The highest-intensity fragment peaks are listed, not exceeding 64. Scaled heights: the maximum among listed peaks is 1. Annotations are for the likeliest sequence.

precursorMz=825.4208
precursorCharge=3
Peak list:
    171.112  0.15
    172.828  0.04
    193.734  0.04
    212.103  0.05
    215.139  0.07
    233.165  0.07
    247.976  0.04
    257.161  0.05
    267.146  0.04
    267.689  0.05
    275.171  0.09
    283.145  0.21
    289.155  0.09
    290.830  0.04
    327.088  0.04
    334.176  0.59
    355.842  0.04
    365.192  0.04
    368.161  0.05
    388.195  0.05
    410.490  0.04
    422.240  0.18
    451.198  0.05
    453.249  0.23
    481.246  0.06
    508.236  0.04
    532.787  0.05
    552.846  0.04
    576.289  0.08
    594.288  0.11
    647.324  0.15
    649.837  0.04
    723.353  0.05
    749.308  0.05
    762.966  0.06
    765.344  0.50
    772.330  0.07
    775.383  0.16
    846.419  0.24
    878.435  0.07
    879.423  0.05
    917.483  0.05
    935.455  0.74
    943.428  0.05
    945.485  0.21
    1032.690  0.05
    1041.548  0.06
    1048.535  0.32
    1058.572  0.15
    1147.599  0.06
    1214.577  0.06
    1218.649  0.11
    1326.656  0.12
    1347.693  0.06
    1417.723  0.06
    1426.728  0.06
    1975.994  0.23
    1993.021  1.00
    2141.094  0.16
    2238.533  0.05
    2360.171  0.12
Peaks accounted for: 171.112 b2, 212.103 internal PN, 257.161 y2-H2O, 275.171 y2, 334.176 b3, 365.192 internal INH, 368.161 internal GYF, 422.240 y3, 453.249 a4, 481.246 b4, 576.289 internal PNINH, 594.288 y5, 647.324 internal PNINHA, 765.344 y7, 878.435 y8, 935.455 y9, 1048.535 y10, 1147.599 y11, 1218.649 y12, 1326.656 b12, 1417.723 y14, 1975.994 y19-NH3, 1993.021 y19, 2360.171 y22
Assignment: IGYFPNINHAQAVIGLGNGDFQK with an M+1 precursor
P(correct): 0.30
Other contenders: IGYFPN[Deamidated]INHAQAVIGLGNGDFQK, probability 0.20; IGYFPNINHAQ[Deamidated]AVIGLGNGDFQK, probability 0.20; IGYFPNIN[Deamidated]HAQAVIGLGNGDFQK, probability 0.20
Species: Nitrososphaera viennensis

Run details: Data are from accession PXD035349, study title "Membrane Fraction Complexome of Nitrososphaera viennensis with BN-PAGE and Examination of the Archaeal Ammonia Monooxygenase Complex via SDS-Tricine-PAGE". Taxonomy: Nitrososphaera viennensis EN76. Protein digestion was performed with trypsin. The experiment used Q Exactive HF as its mass spectrometer. The peak lists were processed by MaxQuant, which moves fragments of known charge to their 1+ m/z.